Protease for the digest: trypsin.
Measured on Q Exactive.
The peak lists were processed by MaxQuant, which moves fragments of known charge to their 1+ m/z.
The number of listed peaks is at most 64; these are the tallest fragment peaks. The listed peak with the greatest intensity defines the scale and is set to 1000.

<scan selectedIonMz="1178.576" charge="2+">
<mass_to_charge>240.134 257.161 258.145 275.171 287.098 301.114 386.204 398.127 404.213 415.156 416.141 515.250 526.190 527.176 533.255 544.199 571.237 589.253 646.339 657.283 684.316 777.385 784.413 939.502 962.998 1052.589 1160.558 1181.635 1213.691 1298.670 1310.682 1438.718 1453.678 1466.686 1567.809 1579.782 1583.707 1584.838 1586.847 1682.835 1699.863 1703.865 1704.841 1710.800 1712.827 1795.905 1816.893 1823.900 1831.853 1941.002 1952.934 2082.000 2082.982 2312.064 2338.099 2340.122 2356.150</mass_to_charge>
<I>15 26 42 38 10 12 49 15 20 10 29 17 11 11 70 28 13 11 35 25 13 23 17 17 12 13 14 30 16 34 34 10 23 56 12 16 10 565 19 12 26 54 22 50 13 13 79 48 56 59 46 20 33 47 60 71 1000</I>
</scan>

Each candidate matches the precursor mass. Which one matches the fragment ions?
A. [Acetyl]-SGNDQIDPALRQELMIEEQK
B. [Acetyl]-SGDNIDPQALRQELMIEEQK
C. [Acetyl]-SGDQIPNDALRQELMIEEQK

Candidate A. Per candidate, the matched b and y ions number 17 for A, 13 for B and 11 for C.

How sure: 0.99
Labelled peaks: 2356.150 (precursor), 1584.838 (y13), 533.255 (y4), 1941.002 (y16), 1466.686 (b13), 1710.800 (b15), 386.204 (y3-H2O), 1823.900 (b16), 1952.934 (b17), 258.145 (y2-NH3), 275.171 (y2), 646.339 (y5), 416.141 (b4), 544.199 (b5), 1699.863 (y14), 257.161 (y2-H2O), 657.283 (b6), 777.385 (y6), 404.213 (y3), 784.413 (y13-NH3²⁺), 515.250 (y4-H2O), 1579.782 (b14), 398.127 (b4-H2O), 1795.905 (a16), 1682.835 (y14-NH3), 1567.809 (y13-NH3), 301.114 (b3), 526.190 (b5-H2O), 527.176 (b5-NH3), 415.156 (int(GNDQ)), 287.098 (int(GND))